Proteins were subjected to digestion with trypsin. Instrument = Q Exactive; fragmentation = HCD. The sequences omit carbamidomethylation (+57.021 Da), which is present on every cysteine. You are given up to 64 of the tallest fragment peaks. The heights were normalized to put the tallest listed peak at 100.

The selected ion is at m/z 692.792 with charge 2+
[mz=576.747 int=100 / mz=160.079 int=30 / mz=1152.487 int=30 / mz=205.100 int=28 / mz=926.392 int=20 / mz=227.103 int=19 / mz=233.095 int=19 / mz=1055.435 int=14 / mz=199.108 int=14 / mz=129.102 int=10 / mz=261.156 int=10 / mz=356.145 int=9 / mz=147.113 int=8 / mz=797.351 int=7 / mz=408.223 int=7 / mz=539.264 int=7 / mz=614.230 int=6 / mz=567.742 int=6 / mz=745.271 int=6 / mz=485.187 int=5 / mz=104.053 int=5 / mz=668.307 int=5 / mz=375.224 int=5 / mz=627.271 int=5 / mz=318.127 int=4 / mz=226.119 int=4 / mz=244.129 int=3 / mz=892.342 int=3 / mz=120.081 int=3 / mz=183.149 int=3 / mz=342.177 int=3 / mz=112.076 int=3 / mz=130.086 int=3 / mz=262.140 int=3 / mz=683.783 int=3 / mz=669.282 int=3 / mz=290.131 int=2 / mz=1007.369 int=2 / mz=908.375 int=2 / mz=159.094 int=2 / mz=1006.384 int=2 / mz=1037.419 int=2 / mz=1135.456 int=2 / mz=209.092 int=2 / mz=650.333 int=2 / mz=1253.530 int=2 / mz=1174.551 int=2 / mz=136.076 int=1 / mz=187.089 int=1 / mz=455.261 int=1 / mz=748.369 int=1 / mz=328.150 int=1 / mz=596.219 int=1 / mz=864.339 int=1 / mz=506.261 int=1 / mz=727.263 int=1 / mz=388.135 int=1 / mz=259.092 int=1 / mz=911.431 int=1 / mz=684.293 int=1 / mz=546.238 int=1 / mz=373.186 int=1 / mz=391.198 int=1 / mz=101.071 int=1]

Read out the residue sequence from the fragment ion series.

Precursor neutral mass is 1383.569 Da (m/z 692.792, charge state 2+).

y ladder from the C-terminus, baseline water + proton = 19.018:
y1 147.113: +128.095 = K
y2 261.156: +114.043 = N
y3 408.223: +147.067 = F
y4 539.264: +131.041 = M
y5 668.307: +129.043 = E
y6 797.351: +129.044 = E
y7 926.392: +129.041 = E
y8 1055.435: +129.043 = E
y9 1152.487: +97.052 = P
y10 1253.530: +101.043 = T
Spacing between the final y ion and MH+: 131.05 = M

Answer: the peptide is MTPEEEEMFNK, with calculated mass 1383.569 Da.

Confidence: confident
Assignments: 104.053: imm. M; 120.081: imm. F; 129.102: y1-H2O; 130.086: y1-NH3; 147.113: y1; 199.108: internal-TP; 205.100: a2; 209.092: internal-PE-H2O; 227.103: internal-PE; 233.095: b2; 244.129: y2-NH3; 259.092: internal-EE; 261.156: y2; 328.150: internal-TPE; 356.145: internal-PEE; 388.135: internal-EEE; 391.198: y3-NH3; 408.223: y3; 485.187: internal-PEEE; 539.264: y4; 567.742: y9-H2O^2; 576.747: y9^2; 614.230: internal-PEEEE; 627.271: y10^2; 668.307: y5; 683.783: prec-H2O^2; 745.271: internal-PEEEEM; 797.351: y6; 908.375: y7-H2O; 926.392: y7; 1037.419: y8-H2O; 1055.435: y8; 1135.456: y9-NH3; 1152.487: y9; 1253.530: y10